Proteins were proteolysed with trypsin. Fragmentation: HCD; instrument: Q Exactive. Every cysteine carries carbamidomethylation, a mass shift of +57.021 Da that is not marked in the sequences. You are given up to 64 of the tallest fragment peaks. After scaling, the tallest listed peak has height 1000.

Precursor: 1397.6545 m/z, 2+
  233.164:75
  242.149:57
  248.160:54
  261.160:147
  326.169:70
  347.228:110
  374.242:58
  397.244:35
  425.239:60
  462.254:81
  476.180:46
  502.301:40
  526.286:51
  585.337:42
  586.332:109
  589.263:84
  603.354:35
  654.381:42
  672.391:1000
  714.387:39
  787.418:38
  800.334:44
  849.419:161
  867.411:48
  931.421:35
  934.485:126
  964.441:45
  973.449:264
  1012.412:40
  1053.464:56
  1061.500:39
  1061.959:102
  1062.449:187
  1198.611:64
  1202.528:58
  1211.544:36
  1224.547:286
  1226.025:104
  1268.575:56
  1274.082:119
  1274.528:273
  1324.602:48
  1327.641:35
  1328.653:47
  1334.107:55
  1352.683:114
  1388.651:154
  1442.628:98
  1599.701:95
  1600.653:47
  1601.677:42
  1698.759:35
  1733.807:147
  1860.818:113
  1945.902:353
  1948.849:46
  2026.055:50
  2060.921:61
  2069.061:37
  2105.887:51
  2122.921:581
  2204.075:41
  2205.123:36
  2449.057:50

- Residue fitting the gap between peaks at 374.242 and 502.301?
  A gap of 128.059 fits glutamine (Q), residue mass 128.059.

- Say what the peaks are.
  a2 = 233.164, int(IQ) = 242.149, y2 = 248.160, b2 = 261.160, int(DPL) = 326.169, y3 = 347.228, b3 = 374.242, int(PLDV) = 425.239, y4 = 462.254, int(QTMD) = 476.180, b4 = 502.301, int(PLDVT) = 526.286, b5-H2O = 585.337, b5 = 603.354, y6-H2O = 654.381, y6 = 672.391, y7 = 787.418, b7 = 849.419, y14²⁺ = 867.411, y8 = 934.485, y16-H2O²⁺ = 964.441, y16²⁺ = 973.449, b9 = 1061.500, b17²⁺ = 1061.959, y20-NH3²⁺ = 1202.528, b20²⁺ = 1224.547, b21²⁺ = 1274.082, b22²⁺ = 1324.602, y11 = 1352.683, prec-H2O²⁺ = 1388.651, b12 = 1442.628, y14 = 1733.807, b15 = 1860.818, y16 = 1945.902, y17 = 2060.921, b17-NH3 = 2105.887, b17 = 2122.921

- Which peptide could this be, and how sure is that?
  LFIQTMDPDHEDRFDFDPLDVTK - 99%